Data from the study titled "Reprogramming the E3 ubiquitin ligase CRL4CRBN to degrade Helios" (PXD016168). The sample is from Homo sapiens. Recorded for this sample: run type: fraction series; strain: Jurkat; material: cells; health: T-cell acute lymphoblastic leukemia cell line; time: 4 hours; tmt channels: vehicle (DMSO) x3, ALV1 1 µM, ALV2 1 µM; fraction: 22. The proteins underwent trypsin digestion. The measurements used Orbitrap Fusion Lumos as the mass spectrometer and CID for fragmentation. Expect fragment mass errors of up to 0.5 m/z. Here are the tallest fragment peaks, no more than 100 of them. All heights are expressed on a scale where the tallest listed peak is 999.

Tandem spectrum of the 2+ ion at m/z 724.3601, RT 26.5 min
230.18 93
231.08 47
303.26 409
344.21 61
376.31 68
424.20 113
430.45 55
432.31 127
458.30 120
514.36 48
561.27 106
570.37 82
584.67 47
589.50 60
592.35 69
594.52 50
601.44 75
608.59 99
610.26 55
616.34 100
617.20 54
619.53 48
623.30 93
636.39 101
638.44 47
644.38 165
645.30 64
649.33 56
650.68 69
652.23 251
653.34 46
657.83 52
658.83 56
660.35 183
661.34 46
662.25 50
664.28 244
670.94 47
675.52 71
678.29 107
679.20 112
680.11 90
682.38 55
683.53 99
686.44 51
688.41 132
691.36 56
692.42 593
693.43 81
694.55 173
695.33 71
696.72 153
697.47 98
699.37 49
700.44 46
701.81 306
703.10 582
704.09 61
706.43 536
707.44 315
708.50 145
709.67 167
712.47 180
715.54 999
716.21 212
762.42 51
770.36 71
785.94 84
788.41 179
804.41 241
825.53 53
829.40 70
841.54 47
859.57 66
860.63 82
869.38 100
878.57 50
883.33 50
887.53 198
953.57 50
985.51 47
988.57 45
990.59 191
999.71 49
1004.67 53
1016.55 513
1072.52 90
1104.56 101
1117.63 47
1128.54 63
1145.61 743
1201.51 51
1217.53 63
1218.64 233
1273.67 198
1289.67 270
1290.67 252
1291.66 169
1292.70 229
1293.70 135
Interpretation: (tmt)-NNWGSVEEQR, almost certain
Modifications: a TMT 6/10/11-plex tag on the N-terminus
Precursor error: +0.1 ppm
Bonds covered: 8 of 9
Source protein: GTPase IMAP family member 5 (GIMAP5, Q96F15)
Protein positions: 188-197
Precursor neutral mass: 1446.706 Da
Cleavage: one end was not made by the enzyme
Interpreted peaks:
prec-H2O(2+)	715.54
b(8)	1145.61
b(7)	1016.55
y(2)	303.26
y(7)	804.41
b(6)	887.53
b(9)	1273.67
y(8)	990.59
y(5)	660.35
b(5)	788.41
b(3)	644.38
y(3)	432.31
b(2)	458.30
y(4)	561.27
y(9)	1104.56
a(3)	616.34
b(5)-H2O	770.36
a(6)	859.57
b(3) isotope	645.30
b(8)-NH3	1128.54
b(1)	344.21
a(2)	430.45
a(8)	1117.63
y(5) isotope	661.34
a(7)	988.57